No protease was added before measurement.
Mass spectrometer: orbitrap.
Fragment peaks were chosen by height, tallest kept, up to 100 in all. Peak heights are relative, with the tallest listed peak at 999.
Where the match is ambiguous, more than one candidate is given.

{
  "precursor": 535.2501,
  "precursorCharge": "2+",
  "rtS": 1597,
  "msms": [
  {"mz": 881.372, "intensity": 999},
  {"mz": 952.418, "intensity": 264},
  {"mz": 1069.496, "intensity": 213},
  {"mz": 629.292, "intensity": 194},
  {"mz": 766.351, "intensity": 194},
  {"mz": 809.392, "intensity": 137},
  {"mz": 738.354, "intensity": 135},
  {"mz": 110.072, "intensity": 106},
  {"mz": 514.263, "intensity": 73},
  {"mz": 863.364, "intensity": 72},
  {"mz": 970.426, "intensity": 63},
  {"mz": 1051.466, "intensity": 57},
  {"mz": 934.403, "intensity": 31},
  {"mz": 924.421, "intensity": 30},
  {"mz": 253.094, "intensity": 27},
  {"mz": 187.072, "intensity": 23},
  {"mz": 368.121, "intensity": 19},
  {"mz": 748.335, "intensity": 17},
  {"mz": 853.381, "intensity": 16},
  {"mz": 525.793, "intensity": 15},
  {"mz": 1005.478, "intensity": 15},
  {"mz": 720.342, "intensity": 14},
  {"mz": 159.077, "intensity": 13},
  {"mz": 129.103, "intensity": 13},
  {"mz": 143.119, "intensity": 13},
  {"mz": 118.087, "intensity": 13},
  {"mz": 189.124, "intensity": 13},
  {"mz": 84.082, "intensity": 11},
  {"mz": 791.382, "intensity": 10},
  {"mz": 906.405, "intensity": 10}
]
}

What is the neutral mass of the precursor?
In daltons, 1068.486, from (m/z − 1.00728) × 2.

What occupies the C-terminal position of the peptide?
V, that is, valine.

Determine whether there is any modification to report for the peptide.
No reportable modification.

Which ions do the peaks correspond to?
118.087 (y(1) +V); 189.124 (y(2) +A); 514.263 (b(4)); 629.292 (b(5) +D); 766.351 (b(6) +H); 881.372 (b(7) +D); 952.418 (b(8) +A); 748.335 (b(6)-18); 863.364 (b(7)-18); 934.403 (b(8)-18); 738.354 (a(6)); 853.381 (a(7)); 924.421 (a(8)); 1069.496 (parent); 159.077 (internal-DA-28); 187.072 (internal-DA); 253.094 (internal-DH); 368.121 (internal-DDH); 110.072 (immonium H)

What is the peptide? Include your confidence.
REIDDHDAV (near certain)